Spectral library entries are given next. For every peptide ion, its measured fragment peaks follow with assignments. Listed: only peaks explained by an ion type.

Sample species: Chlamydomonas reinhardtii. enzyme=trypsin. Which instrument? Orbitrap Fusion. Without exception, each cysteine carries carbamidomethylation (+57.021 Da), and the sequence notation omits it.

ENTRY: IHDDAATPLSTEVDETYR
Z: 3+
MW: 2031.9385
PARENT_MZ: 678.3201
m/z  intensidad  asignación
175.118  209  y1+
183.149  391  int PL-CO
211.143  198  int PL
223.156  59  a2+
251.149  220  b2+
353.662  64  b7-H2O++
402.186  289  b8-H2O++
439.228  248  y3+
552.240  264  b5+
568.270  527  y4+
623.274  421  b6+
683.298  757  y5+
696.330  61  a7+
706.313  999  b7-H2O+
724.325  986  b7+
782.368  940  y6+
911.407  519  y7+
934.465  106  b9+
1003.473  82  b10-H2O+
1012.454  441  y8+
1099.490  859  y9+
1212.577  82  y10+
Probability correct: 99%

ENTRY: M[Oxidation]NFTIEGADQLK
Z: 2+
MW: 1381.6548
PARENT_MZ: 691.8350
m/z  intensidad  asignación
120.081  171  immonium F
129.102  70  y1-H2O+
130.086  55  y1-NH3+
147.112  238  y1+
198.086  172  b2-CH4SO+
244.093  84  int DQ
245.058  299  b2-NH3+
249.123  62  int FT
262.085  941  b2+
345.155  213  b3-CH4SO+
370.245  63  y3-H2O+
371.228  197  y3-NH3+
388.251  161  y3+
392.127  94  b3-NH3+
409.153  525  b3+
492.189  239  b4-H2O+
493.172  110  b4-NH3+
503.282  102  y4+
574.320  74  y5+
631.339  882  y6+
742.366  254  y7-H2O+
760.382  770  y7+
873.468  623  y8+
974.515  999  y9+
1121.578  355  y10+
1235.628  68  y11+
Probability correct: 99%

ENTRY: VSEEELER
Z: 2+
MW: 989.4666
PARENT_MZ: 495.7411
m/z  intensidad  asignación
72.081  999  immonium V
84.045  132  immonium E-H2O
86.097  392  immonium L/I
102.055  154  immonium E
159.113  120  a2+
175.119  65  y1+
187.107  104  b2+
298.140  31  b3-H2O+
304.163  39  y2+
417.245  61  y3+
546.285  147  y4+
675.328  225  y5+
786.354  38  y6-H2O+
804.378  238  y6+
891.409  320  y7+
Probability correct: 99%